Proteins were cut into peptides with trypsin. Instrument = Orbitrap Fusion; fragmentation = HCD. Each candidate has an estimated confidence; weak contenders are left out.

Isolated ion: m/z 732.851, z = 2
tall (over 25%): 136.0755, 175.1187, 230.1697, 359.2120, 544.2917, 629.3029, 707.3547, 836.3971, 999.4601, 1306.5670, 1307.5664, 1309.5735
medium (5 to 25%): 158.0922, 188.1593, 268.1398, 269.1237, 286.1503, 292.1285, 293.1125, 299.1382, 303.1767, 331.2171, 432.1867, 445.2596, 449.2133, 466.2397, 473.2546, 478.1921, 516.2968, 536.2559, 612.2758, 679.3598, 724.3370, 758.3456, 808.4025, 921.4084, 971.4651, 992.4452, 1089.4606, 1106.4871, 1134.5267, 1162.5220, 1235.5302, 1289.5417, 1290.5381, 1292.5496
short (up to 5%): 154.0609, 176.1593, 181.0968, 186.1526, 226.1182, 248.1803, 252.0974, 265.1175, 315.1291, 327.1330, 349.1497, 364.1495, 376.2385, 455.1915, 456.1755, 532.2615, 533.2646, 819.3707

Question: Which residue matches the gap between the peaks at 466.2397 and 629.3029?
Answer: The gap equals 163.0632 and corresponds to tyrosine (Y), which has a residue mass of 163.0633.

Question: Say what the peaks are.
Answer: 175.1187 y1 +R | 303.1767 y2 +Q | 466.2397 y3 +Y | 629.3029 y4 +Y | 758.3456 y5 +E | 921.4084 y6 +Y | 992.4452 y7 +A | 1106.4871 y8 +N | 359.2120 b1 +[+229.1629]-E | 473.2546 b2 +N | 544.2917 b3 +A | 707.3547 b4 +Y | 836.3971 b5 +E | 999.4601 b6 +Y | 1162.5220 b7 +Y | 158.0922 y1-17 | 286.1503 y2-17 | 449.2133 y3-17 | 612.2758 y4-17 | 1089.4606 y8-17 | 819.3707 b5-17 | 331.2171 a1 | 445.2596 a2 | 516.2968 a3 | 679.3598 a4 | 808.4025 a5 | 971.4651 a6 | 1134.5267 a7 | 724.3370 precursor-17^2 | 265.1175 internal-YE-28 | 292.1285 internal-YQ | 293.1125 internal-YE | 299.1382 internal-YY-28 | 327.1330 internal-YY | 349.1497 internal-NAY | 364.1495 internal-AYE | 455.1915 internal-YYQ | 456.1755 internal-YEY | 478.1921 internal-NAYE | 136.0755 Imm-Y | 230.1697 cleaved tag

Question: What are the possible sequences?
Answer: [+229.1629]-ENAYEYYQR - secure

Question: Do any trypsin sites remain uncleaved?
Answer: None were missed.